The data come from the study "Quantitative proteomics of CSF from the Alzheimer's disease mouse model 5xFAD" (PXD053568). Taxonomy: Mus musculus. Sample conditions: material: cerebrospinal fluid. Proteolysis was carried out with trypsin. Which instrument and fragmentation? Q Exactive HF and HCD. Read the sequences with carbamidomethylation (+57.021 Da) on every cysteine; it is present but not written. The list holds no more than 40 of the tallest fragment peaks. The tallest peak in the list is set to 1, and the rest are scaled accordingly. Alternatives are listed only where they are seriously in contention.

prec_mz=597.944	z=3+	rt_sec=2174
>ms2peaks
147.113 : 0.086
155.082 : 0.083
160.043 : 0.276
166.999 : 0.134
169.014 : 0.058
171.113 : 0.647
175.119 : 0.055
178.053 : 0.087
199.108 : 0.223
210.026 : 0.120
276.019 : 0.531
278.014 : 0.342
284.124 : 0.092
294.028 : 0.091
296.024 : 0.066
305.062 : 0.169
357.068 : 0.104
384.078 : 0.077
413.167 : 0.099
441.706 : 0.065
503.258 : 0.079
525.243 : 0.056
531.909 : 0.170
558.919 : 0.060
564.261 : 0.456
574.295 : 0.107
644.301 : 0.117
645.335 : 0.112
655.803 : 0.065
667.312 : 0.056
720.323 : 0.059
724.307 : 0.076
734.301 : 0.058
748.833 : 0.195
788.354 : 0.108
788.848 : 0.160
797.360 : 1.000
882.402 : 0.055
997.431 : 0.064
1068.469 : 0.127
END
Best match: not identified
Neutral mass: 1790.810 Da